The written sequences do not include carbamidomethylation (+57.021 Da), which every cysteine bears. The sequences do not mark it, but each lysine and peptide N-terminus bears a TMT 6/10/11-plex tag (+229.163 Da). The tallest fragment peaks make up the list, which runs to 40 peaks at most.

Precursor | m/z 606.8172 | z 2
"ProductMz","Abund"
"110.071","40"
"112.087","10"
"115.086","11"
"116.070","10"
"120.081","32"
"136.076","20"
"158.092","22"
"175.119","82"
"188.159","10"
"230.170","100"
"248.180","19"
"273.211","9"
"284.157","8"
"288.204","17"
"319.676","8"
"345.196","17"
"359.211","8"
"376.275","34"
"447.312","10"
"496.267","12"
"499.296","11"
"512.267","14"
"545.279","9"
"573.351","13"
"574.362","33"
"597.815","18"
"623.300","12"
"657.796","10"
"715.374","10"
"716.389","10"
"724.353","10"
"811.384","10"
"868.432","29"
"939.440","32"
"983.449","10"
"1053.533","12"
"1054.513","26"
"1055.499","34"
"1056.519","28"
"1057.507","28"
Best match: DMFTSAGVR
Probability: 99%
Modifications: only the fixed ones
Formula: C49[13C]4H86N13[15N]O16S
Calculated mass: 1211.6171 Da
Precursor error: +2.2 ppm
Cleavages seen: 6 of 8
From protein: tRNA nucleotidyl transferase 1 (TRNT1, A0A1D5P668)
Location: 89-97
Taxon: Gallus gallus
Observed mass: 1211.620 Da
Matched peaks:
175.119	y1
868.432	y8
345.196	b1
623.300	b3
724.353	b4
811.384	b5
939.440	b7
158.092	y1-NH3
597.815	prec-H2O++
112.087	Imm-R-NH3
120.081	Imm-F
230.170	cleaved tag

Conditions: The origin of the sample is Gallus gallus. Experimental condition: strain: specific-pathogen-free chicken; material: bursa of Fabricius; fraction: 5. Proteolytic enzyme: trypsin. Data were collected with HCD fragmentation on Q Exactive Plus.